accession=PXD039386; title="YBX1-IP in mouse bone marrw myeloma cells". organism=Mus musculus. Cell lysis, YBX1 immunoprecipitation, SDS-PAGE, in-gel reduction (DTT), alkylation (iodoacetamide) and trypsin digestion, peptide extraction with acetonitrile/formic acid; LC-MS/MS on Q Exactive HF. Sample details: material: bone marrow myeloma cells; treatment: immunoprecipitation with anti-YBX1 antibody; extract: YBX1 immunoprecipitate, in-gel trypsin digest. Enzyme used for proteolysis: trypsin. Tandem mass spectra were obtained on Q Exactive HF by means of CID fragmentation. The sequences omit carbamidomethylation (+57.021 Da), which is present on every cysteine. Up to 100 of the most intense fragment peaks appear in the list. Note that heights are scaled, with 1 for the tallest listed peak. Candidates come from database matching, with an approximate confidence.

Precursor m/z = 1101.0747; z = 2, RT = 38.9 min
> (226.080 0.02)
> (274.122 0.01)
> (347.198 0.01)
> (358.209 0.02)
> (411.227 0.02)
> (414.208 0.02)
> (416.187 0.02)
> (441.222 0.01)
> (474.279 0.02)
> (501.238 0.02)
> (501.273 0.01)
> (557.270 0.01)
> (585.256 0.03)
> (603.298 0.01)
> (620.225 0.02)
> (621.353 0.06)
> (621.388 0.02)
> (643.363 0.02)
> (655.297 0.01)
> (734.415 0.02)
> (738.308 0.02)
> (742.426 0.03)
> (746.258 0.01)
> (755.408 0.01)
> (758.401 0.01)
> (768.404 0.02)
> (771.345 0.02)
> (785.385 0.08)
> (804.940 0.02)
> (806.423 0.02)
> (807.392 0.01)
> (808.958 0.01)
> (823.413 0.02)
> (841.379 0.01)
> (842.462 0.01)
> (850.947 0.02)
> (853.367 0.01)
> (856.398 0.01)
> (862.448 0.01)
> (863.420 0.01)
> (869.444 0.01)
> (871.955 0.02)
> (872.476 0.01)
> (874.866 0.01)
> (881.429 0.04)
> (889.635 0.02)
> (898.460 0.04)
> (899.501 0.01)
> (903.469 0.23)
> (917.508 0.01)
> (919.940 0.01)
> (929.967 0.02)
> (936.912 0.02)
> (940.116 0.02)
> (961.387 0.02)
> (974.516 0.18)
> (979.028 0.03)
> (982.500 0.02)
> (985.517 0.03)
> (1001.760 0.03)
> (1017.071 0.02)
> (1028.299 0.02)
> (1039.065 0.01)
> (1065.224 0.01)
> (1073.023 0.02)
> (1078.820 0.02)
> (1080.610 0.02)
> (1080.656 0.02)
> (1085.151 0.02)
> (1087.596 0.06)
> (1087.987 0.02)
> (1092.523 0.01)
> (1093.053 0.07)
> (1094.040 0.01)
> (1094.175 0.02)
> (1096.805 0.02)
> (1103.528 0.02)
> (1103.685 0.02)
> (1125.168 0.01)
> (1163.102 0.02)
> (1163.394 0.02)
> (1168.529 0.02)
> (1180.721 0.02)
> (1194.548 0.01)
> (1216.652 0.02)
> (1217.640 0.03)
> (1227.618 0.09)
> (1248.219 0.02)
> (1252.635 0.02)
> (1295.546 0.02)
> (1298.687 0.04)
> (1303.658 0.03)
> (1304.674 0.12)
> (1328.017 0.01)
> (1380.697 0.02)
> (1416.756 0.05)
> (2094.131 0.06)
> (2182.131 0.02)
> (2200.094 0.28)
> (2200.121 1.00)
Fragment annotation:
411.227 b(4)-H2O
785.385 b(7)
806.423 y(7)
881.429 b(8)-NH3
898.460 b(8)
903.469 y(8)
974.516 y(9)
985.517 b(9)
1087.596 y(10)
1216.652 y(11)
1227.618 b(11)
1298.687 b(12)
1303.658 y(12)
1416.756 y(13)
Candidate peptides:
- LDLSNNQISELAPDAFQGLR [90%]
Modified residues: none
Calculated mass: 2200.1124 Da
Error: +10.2 ppm
Share of listed intensity explained: 24%
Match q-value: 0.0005
Organism: Mus musculus
Precursor neutral mass: 2200.135 Da
Order not shown by the fragments: L1-Q7, D14-R20